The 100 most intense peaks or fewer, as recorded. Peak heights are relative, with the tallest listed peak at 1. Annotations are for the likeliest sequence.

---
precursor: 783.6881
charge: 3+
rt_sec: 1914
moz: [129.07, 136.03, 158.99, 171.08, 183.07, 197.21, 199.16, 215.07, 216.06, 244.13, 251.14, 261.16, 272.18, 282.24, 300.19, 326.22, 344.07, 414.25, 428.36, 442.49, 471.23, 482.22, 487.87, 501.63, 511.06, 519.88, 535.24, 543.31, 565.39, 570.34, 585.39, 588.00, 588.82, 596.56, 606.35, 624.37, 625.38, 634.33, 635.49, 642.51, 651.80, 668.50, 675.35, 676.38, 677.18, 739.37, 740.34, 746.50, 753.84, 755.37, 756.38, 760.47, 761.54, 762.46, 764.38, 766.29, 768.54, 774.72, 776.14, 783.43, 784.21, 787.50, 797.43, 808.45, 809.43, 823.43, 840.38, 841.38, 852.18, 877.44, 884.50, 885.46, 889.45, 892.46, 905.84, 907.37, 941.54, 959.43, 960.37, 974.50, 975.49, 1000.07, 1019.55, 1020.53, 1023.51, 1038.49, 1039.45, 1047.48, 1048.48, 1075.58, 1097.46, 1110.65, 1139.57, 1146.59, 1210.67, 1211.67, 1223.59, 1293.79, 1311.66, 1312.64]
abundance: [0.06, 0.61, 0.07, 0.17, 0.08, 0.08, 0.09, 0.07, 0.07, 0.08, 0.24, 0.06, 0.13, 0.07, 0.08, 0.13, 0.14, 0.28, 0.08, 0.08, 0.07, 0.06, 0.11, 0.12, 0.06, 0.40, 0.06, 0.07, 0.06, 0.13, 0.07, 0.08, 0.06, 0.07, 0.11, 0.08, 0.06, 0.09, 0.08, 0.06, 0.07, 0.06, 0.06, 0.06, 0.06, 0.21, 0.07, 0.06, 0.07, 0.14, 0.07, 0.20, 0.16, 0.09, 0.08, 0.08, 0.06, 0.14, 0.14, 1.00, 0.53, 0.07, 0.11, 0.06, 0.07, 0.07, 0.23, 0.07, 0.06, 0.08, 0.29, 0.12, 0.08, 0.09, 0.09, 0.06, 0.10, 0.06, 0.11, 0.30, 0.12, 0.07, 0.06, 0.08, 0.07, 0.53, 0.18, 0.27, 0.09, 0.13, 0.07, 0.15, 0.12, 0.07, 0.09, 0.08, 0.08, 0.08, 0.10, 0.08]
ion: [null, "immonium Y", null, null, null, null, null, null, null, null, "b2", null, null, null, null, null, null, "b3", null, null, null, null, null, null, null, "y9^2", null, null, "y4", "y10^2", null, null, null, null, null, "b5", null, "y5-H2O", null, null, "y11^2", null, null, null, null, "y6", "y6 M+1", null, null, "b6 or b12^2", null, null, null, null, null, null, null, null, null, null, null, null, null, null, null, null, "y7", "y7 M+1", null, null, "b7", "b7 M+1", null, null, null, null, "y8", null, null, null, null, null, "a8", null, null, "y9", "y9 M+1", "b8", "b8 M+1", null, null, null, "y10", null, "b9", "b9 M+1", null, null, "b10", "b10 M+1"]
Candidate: LHYPIMEYYTPTTSSENM[+15.9949]R [0.99]
Error: -1.2 ppm
Intensity explained: 38%
Backbone bonds with an ion: 11 of 18
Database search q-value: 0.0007
Protein match: Dystrophin-related protein 2 (Drp2, Q05AA6)
Neutral mass: 2348.042 Da
Order taken from the database: L1-H2, P4-I5, M6-E7, E16-R19

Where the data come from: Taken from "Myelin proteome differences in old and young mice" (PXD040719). Species sampled: Mus musculus. Experimental condition: strain: C57BL/6J; material: sciatic nerve myelin fraction (pooled nerves); extract: myelin isolated by sucrose gradient ultracentrifugation. The digest was prepared with trypsin. The mass spectrometer used was Orbitrap Fusion Lumos, with HCD as the fragmentation method. Low-resolution MS/MS; allow 0.5 m/z on fragment masses.